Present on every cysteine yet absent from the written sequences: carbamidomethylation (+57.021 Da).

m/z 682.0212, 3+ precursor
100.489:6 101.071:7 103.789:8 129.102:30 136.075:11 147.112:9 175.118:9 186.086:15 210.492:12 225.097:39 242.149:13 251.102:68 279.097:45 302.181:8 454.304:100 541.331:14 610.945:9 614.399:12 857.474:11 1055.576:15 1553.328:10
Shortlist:
1. DYLQGQIGNPTGADKPNKK	high, 90%
Modifications: none; Elemental formula: C88H142N26O30; Monoisotopic mass: 2043.0385 Da; Mass error: +1.6 ppm; Bonds covered: 5 of 18; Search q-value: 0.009; Measured neutral mass: 2043.042 Da; Order not shown by the fragments: D1-Y2, L3-N9, P10-T11, G12-D14, K15-K18
Assigned peaks: 101.071: imm(Q), 129.102: y1-H2O, 136.075: imm(Y), 147.112: y1, 251.102: a2, 279.097: b2, 614.399: y5, 857.474: y8, 1055.576: y10

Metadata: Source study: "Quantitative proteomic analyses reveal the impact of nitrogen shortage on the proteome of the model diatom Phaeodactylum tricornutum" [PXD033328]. The sample under study is from Phaeodactylum tricornutum. Experimental condition: strain: Pt1 CCMP2561; material: cells; time: 7 days. Proteins were subjected to digestion with trypsin. Data were collected with HCD fragmentation on Q Exactive HF.